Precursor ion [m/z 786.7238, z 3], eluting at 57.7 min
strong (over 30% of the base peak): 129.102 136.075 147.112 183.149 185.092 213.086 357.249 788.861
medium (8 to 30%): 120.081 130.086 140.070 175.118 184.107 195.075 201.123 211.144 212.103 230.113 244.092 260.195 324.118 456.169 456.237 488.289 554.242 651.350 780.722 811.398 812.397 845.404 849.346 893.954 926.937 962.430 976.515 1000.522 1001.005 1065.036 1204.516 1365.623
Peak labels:
y1-H2O: 129.102
y1-NH3: 130.086
imm. Y: 136.075
y1: 147.112
int PI-CO: 183.149
int VT: 201.123
int PI: 211.144
b2-H2O: 212.103
b2-NH3: 213.086
b2: 230.113
int EN: 244.092
y2: 260.195
y3: 357.249
b4-NH3: 456.169
y4: 488.289
int PPTEE: 554.242
y5: 651.350
p-H2O+++: 780.722
b14-H2O++: 788.861
b7-H2O: 811.398
b15-H2O++: 845.404
y15++: 893.954
b16-H2O++: 926.937
y8: 976.515
y18++: 1065.036
b12-NH3: 1365.623
Proposed peptide: QTENVTRPPTEEPDIYMPIK (fairly confident, 90%)
Monoisotopic mass: 2357.1573 Da | Explained intensity: 73% | Bonds covered: 8 of 19 | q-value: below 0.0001 | Protein: Sperm-associated antigen 17 (Spag17, Q5S003) | Position in protein: 2088-2107 | Organism: Mus musculus | Precursor neutral mass: 2357.150 Da | Order taken from the database: Q1-T2, E3-V5, T6-E12, P13-I15

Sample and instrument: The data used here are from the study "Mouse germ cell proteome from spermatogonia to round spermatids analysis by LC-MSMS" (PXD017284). The biological source of the sample is Mus musculus. Proteomic profiling of mouse male germ cells isolated at nine sub-stages of spermatogenesis, from spermatogonia through meiosis to round spermatids. Each sample's peptides were split into five high-pH fractions and each fraction was analysed three times. The sample: material: male germ cells; time: round spermatids; fraction: fraction 1. Protease for the digest: trypsin. Precursors were fragmented using HCD; instrument: Q Exactive HF.